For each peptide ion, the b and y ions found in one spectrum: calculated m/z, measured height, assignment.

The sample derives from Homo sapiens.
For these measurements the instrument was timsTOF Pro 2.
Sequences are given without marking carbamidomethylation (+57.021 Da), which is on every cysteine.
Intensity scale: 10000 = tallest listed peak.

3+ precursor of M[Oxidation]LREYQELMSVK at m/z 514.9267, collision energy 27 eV
333.213 = 3960 <y3>, 419.200 = 3311 <b6²⁺>, 464.254 = 6816 <y4>, 483.721 = 6040 <b7²⁺>, 546.270 = 4741 <b4>,
577.338 = 7012 <y5>, 641.827 = 5000 <y10²⁺>, 698.369 = 5518 <y11²⁺>, 706.380 = 10000 <y6>, 709.334 = 8701 <b5>,
834.439 = 779 <y7>, 837.392 = 3701 <b6>, 966.435 = 3376 <b7>

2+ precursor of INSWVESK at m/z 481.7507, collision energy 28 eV
228.134 = 4871 <b2>, 234.145 = 4783 <y2>, 315.166 = 7915 <b3>, 363.187 = 4521 <y3>, 462.256 = 5825 <y4>,
648.335 = 7563 <y5>, 735.367 = 7217 <y6>, 849.410 = 10000 <y7>

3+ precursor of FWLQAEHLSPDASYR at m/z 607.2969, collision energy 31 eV
334.155 = 984 <b2>, 338.182 = 838 <y2>, 354.669 = 1011 <y6²⁺>, 425.214 = 558 <y3>, 447.239 = 638 <b3>,
456.722 = 1077 <b7²⁺>, 496.251 = 2194 <y4>, 513.264 = 1144 <b8²⁺>, 523.257 = 2805 <y9²⁺>, 556.780 = 692 <b9²⁺>,
575.298 = 1091 <b4>, 587.778 = 2554 <y10²⁺>, 611.278 = 1582 <y5>, 623.297 = 3337 <y11²⁺>, 646.335 = 625 <b5>,
687.326 = 4189 <y12²⁺>, 708.331 = 6382 <y6>, 743.868 = 10000 <y13²⁺>, 775.377 = 146 <b6>, 795.363 = 5493 <y7>,
836.908 = 4363 <y14²⁺>, 908.447 = 5610 <y8>, 912.436 = 692 <b7>, 1045.506 = 1223 <y9>, 1112.552 = 705 <b9>,
1174.549 = 705 <y10>, 1245.586 = 293 <y11>, 1373.644 = 399 <y12>

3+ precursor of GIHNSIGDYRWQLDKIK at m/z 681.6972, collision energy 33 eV
308.172 = 2329 <b3>, 388.292 = 4314 <y3>, 422.215 = 3220 <b4>, 509.247 = 8696 <b5>, 557.275 = 10000 <b10²⁺>,
625.356 = 7944 <y9²⁺>, 714.344 = 6094 <b12²⁺>, 767.922 = 2876 <y12²⁺>, 770.886 = 5205 <b13²⁺>, 794.379 = 685 <b8>,
811.438 = 3904 <y13²⁺>, 828.400 = 5273 <b14²⁺>, 868.460 = 3630 <y14²⁺>, 892.447 = 3699 <b15²⁺>, 930.541 = 3357 <y7>,
936.989 = 4385 <y15²⁺>

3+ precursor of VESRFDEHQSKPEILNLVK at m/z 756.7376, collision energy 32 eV
432.198 = 8115 <b7²⁺>, 473.308 = 8018 <y4>, 500.728 = 6699 <b8²⁺>, 527.337 = 5942 <y9²⁺>, 564.757 = 4529 <b9²⁺>,
570.853 = 5659 <y10²⁺>, 586.392 = 2737 <y5>, 619.320 = 5283 <b5>, 634.882 = 7832 <y11²⁺>, 672.321 = 5093 <b11²⁺>,
699.476 = 1981 <y6>, 703.412 = 4529 <y12²⁺>, 734.347 = 6040 <b6>, 767.933 = 7549 <y13²⁺>, 785.368 = 4246 <b13²⁺>,
841.910 = 7266 <b14²⁺>, 863.389 = 2452 <b7>, 898.452 = 4246 <b15²⁺>, 925.572 = 4717 <y8>, 955.474 = 6792 <b16²⁺>,
1000.448 = 2170 <b8>, 1012.016 = 10000 <b17²⁺>, 1020.547 = 1038 <y17²⁺>, 1053.667 = 3396 <y9>, 1061.550 = 8960 <b18²⁺>,
1085.069 = 5376 <y18²⁺>, 1128.507 = 1981 <b9>, 1140.699 = 3113 <y10>, 1343.634 = 2925 <b11>

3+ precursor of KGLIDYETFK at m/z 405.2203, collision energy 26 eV
395.229 = 6328 <y3>, 412.292 = 2786 <b4>, 527.319 = 10000 <b5>, 534.274 = 3418 <b9²⁺>, 687.335 = 6074 <y5>,
802.362 = 6455 <y6>